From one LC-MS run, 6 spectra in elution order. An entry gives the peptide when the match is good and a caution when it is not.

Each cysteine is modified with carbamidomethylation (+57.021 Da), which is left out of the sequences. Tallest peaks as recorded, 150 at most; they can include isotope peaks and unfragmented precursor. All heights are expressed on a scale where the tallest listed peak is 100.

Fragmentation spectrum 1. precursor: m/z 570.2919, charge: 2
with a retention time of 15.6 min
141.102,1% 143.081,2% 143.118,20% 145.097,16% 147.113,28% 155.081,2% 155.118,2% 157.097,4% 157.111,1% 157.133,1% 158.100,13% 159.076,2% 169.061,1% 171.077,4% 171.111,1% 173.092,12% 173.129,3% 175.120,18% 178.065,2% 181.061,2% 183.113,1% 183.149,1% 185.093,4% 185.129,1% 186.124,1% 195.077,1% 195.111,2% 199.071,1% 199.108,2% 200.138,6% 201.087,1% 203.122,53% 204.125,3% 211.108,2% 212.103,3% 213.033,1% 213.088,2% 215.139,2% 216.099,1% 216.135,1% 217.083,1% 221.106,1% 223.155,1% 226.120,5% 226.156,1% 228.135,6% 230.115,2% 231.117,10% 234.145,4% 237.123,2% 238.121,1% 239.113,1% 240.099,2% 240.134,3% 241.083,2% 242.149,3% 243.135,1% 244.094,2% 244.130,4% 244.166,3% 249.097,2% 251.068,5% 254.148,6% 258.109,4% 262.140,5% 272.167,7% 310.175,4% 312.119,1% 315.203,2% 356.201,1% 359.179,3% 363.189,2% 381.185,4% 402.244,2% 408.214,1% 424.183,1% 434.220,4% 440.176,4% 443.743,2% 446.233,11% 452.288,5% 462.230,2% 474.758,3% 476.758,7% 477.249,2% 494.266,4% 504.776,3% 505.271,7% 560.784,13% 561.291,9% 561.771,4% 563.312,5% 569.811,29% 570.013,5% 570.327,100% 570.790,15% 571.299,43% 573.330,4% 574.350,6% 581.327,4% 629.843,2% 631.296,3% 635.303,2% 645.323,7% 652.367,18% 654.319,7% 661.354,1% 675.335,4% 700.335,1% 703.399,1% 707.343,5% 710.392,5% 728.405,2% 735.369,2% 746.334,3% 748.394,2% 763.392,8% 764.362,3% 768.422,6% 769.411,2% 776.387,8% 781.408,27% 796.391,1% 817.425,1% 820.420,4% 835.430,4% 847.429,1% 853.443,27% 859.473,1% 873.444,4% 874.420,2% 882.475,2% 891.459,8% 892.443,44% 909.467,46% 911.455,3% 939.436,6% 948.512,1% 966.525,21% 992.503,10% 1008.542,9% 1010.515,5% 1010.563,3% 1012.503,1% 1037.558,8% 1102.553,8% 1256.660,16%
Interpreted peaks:
m/z 147.113: y1 +K
m/z 310.175: y2 +Y
m/z 452.288: y3 +K[Methyl]
m/z 581.327: y4 +E
m/z 652.367: y5 +A
m/z 781.408: y6 +E
m/z 909.467: y7 +Q
m/z 1008.542: y8 +V
m/z 504.776: y8++
m/z 231.117: b2 +MV
m/z 359.179: b3 +Q
m/z 563.312: y4-H2O
m/z 763.392: y6-H2O
m/z 891.459: y7-H2O
m/z 892.443: y7-NH3
m/z 446.233: y7-H2O++
m/z 203.122: a2
m/z 561.771: precursor-NH3++
m/z 173.092: EA-CO internal
m/z 200.138: VQ-CO internal
m/z 201.087: EA internal
m/z 228.135: VQ internal
m/z 230.115: QE-CO internal
m/z 240.099: QE-H2O internal
m/z 258.109: QE internal
m/z 204.125: a2 M+1
Top hit: MVQEAEK[Methyl]YK - strong, 90%

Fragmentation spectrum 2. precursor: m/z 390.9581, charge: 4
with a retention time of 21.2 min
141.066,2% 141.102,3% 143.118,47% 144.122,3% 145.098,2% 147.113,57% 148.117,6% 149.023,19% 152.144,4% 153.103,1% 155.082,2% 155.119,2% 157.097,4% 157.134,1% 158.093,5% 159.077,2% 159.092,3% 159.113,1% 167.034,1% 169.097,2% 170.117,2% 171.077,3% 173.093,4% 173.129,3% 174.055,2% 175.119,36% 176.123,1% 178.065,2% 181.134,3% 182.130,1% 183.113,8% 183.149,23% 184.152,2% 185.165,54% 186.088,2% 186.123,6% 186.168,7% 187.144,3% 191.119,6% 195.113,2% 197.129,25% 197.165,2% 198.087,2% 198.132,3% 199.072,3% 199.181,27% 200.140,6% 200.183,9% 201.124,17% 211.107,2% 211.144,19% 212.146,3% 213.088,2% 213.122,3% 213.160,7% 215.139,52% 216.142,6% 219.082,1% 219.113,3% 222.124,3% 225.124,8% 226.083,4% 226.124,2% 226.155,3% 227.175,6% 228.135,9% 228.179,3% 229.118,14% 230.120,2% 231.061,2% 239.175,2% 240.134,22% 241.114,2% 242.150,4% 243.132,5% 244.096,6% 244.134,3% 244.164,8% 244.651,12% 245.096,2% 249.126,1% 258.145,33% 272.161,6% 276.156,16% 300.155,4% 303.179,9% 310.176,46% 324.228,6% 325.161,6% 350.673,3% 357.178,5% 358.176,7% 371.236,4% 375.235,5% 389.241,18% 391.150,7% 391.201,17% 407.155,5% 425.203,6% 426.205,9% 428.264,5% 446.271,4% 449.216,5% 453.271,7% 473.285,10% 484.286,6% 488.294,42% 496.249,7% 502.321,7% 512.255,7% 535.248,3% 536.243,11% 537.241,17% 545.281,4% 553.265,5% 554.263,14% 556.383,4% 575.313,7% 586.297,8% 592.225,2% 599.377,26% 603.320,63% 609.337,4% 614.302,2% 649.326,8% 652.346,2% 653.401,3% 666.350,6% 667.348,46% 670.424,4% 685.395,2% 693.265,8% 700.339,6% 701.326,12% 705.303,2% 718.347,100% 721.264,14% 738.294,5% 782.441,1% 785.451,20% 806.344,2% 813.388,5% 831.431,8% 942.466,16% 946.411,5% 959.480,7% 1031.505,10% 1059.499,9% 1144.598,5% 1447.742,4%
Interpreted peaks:
m/z 147.113: y1 +K
m/z 276.156: y2 +E
m/z 389.241: y3 +L
m/z 502.321: y4 +L
m/z 599.377: y5 +P
m/z 1447.742: y11
m/z 545.281: b4
m/z 705.303: b5 +C
m/z 1059.499: b8 +EKP
m/z 258.145: y2-H2O
m/z 239.175: b2-NH3
m/z 1031.505: a8
m/z 148.117: y1 M+1
Top hit: LK[Methyl]ECCEKPLLEK - very weak, 20%; else LKECCEK[Methyl]PLLEK - very weak, 10%
Localization is not certain.

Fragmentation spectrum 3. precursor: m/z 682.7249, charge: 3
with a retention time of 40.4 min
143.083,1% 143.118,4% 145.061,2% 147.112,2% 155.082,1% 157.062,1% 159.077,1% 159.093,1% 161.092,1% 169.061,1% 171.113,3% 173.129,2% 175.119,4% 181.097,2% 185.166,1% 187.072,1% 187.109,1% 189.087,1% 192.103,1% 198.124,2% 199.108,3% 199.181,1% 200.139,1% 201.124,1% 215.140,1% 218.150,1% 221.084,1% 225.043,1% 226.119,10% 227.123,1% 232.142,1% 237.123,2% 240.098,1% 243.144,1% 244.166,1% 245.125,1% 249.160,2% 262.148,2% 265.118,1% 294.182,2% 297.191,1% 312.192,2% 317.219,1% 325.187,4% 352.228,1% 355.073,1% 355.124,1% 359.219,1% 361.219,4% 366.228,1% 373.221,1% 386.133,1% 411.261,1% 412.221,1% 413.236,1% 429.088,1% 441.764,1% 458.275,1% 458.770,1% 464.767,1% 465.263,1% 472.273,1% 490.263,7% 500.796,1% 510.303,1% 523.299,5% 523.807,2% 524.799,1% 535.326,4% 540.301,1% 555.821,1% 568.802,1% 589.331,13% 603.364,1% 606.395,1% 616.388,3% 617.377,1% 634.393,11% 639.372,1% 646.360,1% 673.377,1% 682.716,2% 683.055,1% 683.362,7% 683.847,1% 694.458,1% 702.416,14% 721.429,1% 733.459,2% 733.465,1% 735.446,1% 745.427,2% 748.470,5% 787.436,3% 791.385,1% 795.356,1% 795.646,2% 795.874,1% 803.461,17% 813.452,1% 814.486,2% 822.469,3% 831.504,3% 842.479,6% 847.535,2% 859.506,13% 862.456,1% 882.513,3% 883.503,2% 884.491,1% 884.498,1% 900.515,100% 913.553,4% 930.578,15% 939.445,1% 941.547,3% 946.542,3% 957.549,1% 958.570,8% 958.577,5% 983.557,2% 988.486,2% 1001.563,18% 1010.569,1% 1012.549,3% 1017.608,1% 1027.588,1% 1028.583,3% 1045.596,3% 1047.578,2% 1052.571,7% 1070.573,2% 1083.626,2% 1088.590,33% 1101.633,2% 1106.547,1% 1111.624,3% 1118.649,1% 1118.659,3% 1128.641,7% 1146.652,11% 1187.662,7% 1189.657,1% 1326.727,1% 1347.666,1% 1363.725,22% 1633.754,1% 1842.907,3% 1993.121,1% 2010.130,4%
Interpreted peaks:
m/z 175.119: y1 +R
m/z 262.148: y2 +S
m/z 361.219: y3 +V
m/z 490.263: y4 +E
m/z 589.331: y5 +V
m/z 702.416: y6 +L
m/z 803.461: y7 +T
m/z 900.515: y8 +P
m/z 1001.563: y9 +T
m/z 1088.590: y10 +S
m/z 1187.662: y11 +V
m/z 265.118: b2 +YT
m/z 535.326: b4 +K[Methyl]K
m/z 634.393: b5 +V
m/z 366.228: b6++ +P
m/z 859.506: b7 +Q
m/z 958.570: b8 +V
m/z 1045.596: b9 +S
m/z 1146.652: b10 +T
m/z 245.125: y2-NH3
m/z 983.557: y9-H2O
m/z 616.388: b5-H2O
m/z 842.479: b7-NH3
m/z 941.547: b8-NH3
m/z 1027.588: b9-H2O
m/z 1028.583: b9-NH3
m/z 1128.641: b10-H2O
m/z 884.491: b16-NH3++
m/z 237.123: a2
m/z 606.395: a5
m/z 831.504: a7
m/z 930.578: a8
m/z 1017.608: a9
m/z 1118.659: a10
m/z 161.092: ST-CO internal
m/z 171.113: TP-CO internal
m/z 181.097: TP-H2O internal
m/z 187.109: VS internal
m/z 189.087: ST internal
m/z 198.124: PQ-CO internal
m/z 199.108: TP internal
m/z 215.140: TL internal
m/z 226.119: PQ internal
m/z 244.166: TK[Methyl] internal
m/z 294.182: PTL-H2O internal
m/z 312.192: PTL internal
m/z 325.187: VPQ internal
m/z 411.261: PTLV internal
m/z 412.221: PQVS internal
m/z 413.236: TPTL internal
m/z 540.301: PTLVE internal
m/z 639.372: PTLVEV internal
m/z 227.123: PQ internal M+1
Top hit: YTK[Methyl]KVPQVSTPTLVEVSR - weak, 45%; else YTKK[Methyl]VPQVSTPTLVEVSR - weak, 45%
Localization is not certain.

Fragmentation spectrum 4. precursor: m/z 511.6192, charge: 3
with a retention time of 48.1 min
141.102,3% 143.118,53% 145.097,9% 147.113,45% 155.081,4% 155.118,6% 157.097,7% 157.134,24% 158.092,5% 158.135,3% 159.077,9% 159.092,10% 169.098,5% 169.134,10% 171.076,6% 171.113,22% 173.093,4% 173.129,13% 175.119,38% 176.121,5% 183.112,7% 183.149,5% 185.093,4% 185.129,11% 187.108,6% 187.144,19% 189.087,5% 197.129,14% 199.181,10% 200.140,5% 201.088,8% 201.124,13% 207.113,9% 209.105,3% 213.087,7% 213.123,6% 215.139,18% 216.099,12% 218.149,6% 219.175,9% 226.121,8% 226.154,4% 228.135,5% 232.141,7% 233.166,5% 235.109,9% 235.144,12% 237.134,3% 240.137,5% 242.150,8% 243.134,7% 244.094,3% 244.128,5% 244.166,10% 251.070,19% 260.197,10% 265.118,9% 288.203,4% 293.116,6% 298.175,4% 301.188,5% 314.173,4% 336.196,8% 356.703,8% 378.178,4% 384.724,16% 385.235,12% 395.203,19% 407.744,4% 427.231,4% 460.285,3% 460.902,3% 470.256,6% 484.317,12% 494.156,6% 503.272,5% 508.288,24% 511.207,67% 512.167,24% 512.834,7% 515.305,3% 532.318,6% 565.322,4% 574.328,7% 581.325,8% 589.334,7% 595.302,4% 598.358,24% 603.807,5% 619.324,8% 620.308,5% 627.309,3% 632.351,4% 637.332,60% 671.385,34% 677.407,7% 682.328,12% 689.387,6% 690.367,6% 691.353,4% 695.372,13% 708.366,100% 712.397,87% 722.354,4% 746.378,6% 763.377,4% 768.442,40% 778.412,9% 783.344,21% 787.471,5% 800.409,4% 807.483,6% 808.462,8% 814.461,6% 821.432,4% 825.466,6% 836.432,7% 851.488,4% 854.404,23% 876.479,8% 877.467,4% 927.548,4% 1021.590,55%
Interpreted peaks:
m/z 175.119: y1 +R
m/z 232.141: y2 +G
m/z 395.203: y3 +Y
m/z 508.288: y4 +I
m/z 637.332: y5 +E
m/z 708.366: y6 +A
m/z 484.317: b4
m/z 598.358: b5 +N
m/z 712.397: b6 +N
m/z 356.703: b6++
m/z 158.092: y1-NH3
m/z 378.178: y3-NH3
m/z 619.324: y5-H2O
m/z 620.308: y5-NH3
m/z 690.367: y6-H2O
m/z 581.325: b5-NH3
m/z 695.372: b6-NH3
m/z 807.483: b7-H2O
m/z 808.462: b7-NH3
m/z 244.166: a2
m/z 314.173: LAE internal
m/z 176.121: y1 M+1
Top hit: K[Methyl]ELVNNLAEIYGR - strong, 90%

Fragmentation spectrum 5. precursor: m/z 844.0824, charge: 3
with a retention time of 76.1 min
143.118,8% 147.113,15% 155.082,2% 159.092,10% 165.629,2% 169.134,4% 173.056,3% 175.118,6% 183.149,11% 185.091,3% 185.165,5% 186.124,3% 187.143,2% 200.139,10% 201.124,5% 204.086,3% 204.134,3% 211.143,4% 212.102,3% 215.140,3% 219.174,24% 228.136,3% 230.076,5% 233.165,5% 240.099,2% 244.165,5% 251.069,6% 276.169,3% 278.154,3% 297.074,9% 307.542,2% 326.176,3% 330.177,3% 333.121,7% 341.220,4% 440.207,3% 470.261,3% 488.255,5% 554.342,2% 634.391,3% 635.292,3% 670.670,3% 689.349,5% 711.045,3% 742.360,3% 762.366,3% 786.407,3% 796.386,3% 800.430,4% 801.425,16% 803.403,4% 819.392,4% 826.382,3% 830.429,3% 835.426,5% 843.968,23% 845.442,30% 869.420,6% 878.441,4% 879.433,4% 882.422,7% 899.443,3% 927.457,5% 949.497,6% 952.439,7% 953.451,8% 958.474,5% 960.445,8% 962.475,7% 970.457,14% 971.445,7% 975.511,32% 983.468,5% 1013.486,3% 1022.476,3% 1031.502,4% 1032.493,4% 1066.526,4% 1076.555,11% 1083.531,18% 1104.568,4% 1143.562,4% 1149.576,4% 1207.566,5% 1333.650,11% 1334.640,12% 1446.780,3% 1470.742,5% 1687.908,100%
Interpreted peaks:
m/z 147.113: y1 +K
m/z 244.165: y4++ +LQV
m/z 634.391: y5 +F
m/z 975.511: y8 +PDE
m/z 488.255: y8++
m/z 1104.568: y9 +E
m/z 1333.650: y12 +GGD
m/z 330.177: b3 +KSN
m/z 970.457: b9
m/z 1083.531: b10 +I
m/z 826.382: b16++
m/z 958.474: y8-NH3
m/z 952.439: b9-H2O
m/z 228.136: IGG internal
m/z 230.076: GGD internal
m/z 333.121: SNM internal
m/z 341.220: LQV internal
m/z 953.451: b9-H2O M+1
Top hit: KSNMGFGFTIIGGDEPDEFLQVK at M+1 - strong, 90%

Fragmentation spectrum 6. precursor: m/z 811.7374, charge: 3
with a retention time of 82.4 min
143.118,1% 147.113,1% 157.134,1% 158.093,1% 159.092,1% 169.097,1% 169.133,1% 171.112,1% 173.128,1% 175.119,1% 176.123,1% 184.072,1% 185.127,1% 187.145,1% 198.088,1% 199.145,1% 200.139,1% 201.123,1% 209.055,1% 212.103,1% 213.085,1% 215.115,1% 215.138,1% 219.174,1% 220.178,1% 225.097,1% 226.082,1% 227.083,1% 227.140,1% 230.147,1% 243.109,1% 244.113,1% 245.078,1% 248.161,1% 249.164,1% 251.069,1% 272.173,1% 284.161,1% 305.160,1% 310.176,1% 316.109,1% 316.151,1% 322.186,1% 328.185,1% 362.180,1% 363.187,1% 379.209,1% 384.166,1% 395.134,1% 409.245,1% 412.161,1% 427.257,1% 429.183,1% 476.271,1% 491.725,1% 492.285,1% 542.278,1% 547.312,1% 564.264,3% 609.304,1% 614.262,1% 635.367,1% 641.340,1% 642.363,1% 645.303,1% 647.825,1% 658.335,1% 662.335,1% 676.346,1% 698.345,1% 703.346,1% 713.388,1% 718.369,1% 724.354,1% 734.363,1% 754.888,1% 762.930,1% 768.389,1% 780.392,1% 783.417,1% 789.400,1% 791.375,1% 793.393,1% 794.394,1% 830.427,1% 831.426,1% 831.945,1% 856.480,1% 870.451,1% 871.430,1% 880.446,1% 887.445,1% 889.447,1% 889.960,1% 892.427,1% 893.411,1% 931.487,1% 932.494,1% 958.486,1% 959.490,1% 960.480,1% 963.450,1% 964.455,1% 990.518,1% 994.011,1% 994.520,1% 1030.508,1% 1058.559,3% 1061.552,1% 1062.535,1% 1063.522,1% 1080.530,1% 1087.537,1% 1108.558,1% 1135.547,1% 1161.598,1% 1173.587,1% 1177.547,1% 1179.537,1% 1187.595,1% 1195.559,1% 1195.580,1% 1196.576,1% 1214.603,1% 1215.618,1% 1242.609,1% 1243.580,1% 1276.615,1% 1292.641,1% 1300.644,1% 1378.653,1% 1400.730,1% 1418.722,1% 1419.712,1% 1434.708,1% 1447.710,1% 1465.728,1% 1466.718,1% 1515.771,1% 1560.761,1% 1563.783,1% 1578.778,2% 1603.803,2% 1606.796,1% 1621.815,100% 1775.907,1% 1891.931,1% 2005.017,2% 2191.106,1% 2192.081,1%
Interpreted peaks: nothing assigned
Top hit: none found

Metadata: The biological source of the sample is Homo sapiens. The digest was prepared with trypsin.